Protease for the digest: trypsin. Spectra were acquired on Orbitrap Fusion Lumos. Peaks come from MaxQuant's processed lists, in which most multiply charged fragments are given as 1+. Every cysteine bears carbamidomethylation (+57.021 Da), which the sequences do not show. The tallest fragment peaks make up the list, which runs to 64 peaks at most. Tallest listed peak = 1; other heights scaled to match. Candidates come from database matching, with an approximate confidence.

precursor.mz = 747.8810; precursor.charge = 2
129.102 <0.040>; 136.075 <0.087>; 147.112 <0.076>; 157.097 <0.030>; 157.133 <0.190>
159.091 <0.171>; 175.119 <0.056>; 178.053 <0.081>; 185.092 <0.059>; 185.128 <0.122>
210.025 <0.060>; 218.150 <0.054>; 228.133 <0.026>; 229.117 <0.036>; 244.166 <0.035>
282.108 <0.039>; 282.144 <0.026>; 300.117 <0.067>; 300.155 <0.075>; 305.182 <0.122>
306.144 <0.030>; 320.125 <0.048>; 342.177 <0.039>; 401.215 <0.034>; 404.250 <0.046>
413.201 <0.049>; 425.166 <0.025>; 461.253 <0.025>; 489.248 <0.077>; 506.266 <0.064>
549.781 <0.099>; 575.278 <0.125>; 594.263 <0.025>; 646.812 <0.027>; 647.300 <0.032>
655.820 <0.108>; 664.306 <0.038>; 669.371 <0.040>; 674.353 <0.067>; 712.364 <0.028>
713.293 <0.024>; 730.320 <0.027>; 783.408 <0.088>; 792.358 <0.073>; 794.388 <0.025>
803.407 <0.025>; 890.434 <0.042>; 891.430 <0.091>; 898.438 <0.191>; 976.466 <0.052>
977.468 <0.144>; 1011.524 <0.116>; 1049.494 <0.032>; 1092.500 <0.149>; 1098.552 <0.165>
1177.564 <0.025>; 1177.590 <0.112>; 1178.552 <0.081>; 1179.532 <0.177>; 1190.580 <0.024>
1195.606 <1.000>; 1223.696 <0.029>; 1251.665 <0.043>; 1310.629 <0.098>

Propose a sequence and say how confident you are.
ALDPSLDNHQVSAK
Confidence: confident

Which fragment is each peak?
| m/z | ion |
|---|---|
| 147.112 | y1 |
| 218.150 | y2 |
| 305.182 | y3 |
| 404.250 | y4 |
| 669.371 | y6 |
| 783.408 | y7 |
| 898.438 | y8 |
| 1011.524 | y9 |
| 506.266 | y9^2 |
| 1098.552 | y10 |
| 549.781 | y10^2 |
| 1195.606 | y11 |
| 1310.629 | y12 |
| 655.820 | y12^2 |
| 185.128 | b2 |
| 300.155 | b3 |
| 1190.580 | b11 |
| 129.102 | y1-H2O |
| 1177.590 | y11-H2O |
| 646.812 | y12-H2O^2 |
| 282.144 | b3-H2O |
| 157.133 | a2 |
| 157.097 | int(PS-CO) |
| 185.092 | int(PS) |
| 228.133 | int(QV) |
| 229.117 | int(LD) |
| 282.108 | int(DPS-H2O) |
| 300.117 | int(DPS) |
| 413.201 | int(LDPS) |
| 664.306 | int(PSLDNH) |

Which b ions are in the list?
b2, b3 and b11.

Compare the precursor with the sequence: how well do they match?
The calculated m/z comes out at 747.8810, for an error of 0.0 ppm.